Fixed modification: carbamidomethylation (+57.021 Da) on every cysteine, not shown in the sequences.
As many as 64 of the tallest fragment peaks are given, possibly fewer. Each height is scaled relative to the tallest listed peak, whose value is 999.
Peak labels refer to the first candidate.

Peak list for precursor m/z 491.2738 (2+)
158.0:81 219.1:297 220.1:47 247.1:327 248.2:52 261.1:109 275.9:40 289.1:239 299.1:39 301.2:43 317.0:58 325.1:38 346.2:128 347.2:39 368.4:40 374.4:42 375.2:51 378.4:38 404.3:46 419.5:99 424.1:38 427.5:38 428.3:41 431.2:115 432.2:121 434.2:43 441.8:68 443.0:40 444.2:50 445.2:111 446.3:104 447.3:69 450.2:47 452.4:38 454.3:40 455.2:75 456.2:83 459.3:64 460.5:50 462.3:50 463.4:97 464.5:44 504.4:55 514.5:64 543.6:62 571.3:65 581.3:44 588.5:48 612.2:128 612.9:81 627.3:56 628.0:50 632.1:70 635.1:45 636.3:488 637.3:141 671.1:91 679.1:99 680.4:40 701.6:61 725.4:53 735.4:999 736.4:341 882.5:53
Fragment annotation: y2 = 261.1 | y5 = 636.3 | y6 = 735.4 | y7 = 882.5 | b2 = 247.1 | b3 = 346.2 | a2 = 219.1 | y5 isotope = 637.3 | y6 isotope = 736.4
Proposed peptides:
* VFVFDLNK: 98%
Molecular formula: C48H72N10O12; Mass error: -0.1 ppm; Matched intensity: 45%; Organism: Trypanosoma cruzi; Neutral mass: 980.533 Da; Residues whose order the peaks leave open: F4-L6, N7-K8

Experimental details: This sample is of Trypanosoma cruzi Dm28c origin. The enzyme used for digestion was trypsin. The instrument in this experiment was LTQ Orbitrap XL ETD. Fragments were measured at unit resolution, so match them within 0.5 m/z.